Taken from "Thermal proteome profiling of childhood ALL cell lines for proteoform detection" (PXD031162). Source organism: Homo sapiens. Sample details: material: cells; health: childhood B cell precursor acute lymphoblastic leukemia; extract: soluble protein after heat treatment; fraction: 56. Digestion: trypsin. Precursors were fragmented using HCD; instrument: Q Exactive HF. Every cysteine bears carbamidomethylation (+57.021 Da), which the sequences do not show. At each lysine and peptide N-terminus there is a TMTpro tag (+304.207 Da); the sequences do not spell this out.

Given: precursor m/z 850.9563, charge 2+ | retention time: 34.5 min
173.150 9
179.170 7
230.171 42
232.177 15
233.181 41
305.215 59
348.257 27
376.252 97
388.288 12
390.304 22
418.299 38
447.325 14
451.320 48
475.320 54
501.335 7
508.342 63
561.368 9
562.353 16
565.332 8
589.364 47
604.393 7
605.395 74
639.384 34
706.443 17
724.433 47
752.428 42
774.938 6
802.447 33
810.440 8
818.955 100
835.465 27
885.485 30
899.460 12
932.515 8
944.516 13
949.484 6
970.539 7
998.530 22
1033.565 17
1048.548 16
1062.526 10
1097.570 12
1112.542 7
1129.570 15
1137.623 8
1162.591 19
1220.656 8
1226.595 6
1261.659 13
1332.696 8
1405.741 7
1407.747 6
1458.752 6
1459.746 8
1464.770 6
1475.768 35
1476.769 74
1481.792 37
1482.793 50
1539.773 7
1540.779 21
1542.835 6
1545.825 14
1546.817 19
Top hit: AVNYM(ox)YMGK (confident)
Modified residues: oxidation on M5
Monoisotopic mass: 1699.8923 Da
Mass error: +3.4 ppm
Share of listed intensity explained: 55%
Bonds covered: 8 of 8
Source protein: Prostaglandin reductase 3 (PTGR3, Q8N4Q0)
Protein's organism: Homo sapiens
Fragment ions:
173.150 9 none
179.170 7 none
230.171 42 none
232.177 15 none
233.181 41 none
305.215 59 whole tag
348.257 27 a1
376.252 97 b1
388.288 12 none
390.304 22 none
418.299 38 none
447.325 14 a2
451.320 48 y1
475.320 54 b2
501.335 7 none
508.342 63 y2
561.368 9 a3
562.353 16 none
565.332 8 none
589.364 47 b3
604.393 7 none
605.395 74 none
639.384 34 y3
706.443 17 none
724.433 47 a4
752.428 42 b4
774.938 6 none
802.447 33 y4
810.440 8 none
818.955 100 precursor-CH4SO²⁺
835.465 27 b5-CH4SO
885.485 30 y5-CH4SO
899.460 12 b5
932.515 8 none
944.516 13 none
949.484 6 y5
970.539 7 none
998.530 22 b6-CH4SO
1033.565 17 none
1048.548 16 y6-CH4SO
1062.526 10 b6
1097.570 12 none
1112.542 7 y6
1129.570 15 b7-CH4SO
1137.623 8 none
1162.591 19 y7-CH4SO
1220.656 8 none
1226.595 6 y7
1261.659 13 y8-CH4SO
1332.696 8 none
1405.741 7 none
1407.747 6 none
1458.752 6 none
1459.746 8 none
1464.770 6 none
1475.768 35 none
1476.769 74 none
1481.792 37 none
1482.793 50 none
1539.773 7 none
1540.779 21 none
1542.835 6 none
1545.825 14 none
1546.817 19 none